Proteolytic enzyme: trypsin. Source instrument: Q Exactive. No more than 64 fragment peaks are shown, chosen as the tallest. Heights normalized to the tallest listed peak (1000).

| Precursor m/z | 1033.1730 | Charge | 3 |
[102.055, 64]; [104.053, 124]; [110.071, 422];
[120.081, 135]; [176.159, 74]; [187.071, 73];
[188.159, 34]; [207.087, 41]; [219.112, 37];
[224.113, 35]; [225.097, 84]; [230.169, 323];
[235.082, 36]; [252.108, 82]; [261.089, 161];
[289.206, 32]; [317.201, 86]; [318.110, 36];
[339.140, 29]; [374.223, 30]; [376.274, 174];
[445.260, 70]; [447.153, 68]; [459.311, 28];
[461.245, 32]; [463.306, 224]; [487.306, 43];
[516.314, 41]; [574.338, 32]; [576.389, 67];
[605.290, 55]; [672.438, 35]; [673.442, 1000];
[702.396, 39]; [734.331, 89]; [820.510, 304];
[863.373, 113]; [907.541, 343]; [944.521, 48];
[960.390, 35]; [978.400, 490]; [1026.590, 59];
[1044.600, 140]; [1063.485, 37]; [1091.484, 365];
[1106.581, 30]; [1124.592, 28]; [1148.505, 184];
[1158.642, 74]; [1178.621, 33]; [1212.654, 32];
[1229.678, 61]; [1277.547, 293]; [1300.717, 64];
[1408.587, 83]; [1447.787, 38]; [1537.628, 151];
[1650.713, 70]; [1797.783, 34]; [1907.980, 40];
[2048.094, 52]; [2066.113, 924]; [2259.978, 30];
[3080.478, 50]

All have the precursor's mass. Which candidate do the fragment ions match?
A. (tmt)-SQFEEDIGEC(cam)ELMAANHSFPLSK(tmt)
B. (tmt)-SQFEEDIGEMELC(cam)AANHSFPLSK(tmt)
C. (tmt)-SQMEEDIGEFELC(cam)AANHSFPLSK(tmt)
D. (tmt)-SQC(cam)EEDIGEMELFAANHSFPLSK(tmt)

The answer is D.

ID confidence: firm
Assignments: 102.055 -> imm(E); 104.053 -> imm(M); 110.071 -> imm(H); 120.081 -> imm(F); 187.071 -> internal GE; 207.087 -> internal HS-H2O; 219.112 -> internal FA; 224.113 -> internal NH-CO; 225.097 -> internal HS; 230.169 -> cleaved tag; 252.108 -> internal NH; 261.089 -> internal EM; 289.206 -> a1; 317.201 -> b1; 318.110 -> internal GEM; 339.140 -> internal NHS; 376.274 -> y1; 445.260 -> b2; 447.153 -> internal GEME; 463.306 -> y2; 576.389 -> y3; 605.290 -> b3; 673.442 -> y4; 734.331 -> b4; 820.510 -> y5; 863.373 -> b5; 907.541 -> y6; 960.390 -> b6-H2O; 978.400 -> b6; 1026.590 -> y7-H2O; 1044.600 -> y7; 1063.485 -> a7; 1091.484 -> b7; 1148.505 -> b8; 1158.642 -> y8; 1212.654 -> y9-NH3; 1229.678 -> y9; 1277.547 -> b9; 1300.717 -> y10; 1408.587 -> b10; 1447.787 -> y11; 1537.628 -> b11; 1650.713 -> b12; 1797.783 -> b13; 2259.978 -> b18-H2O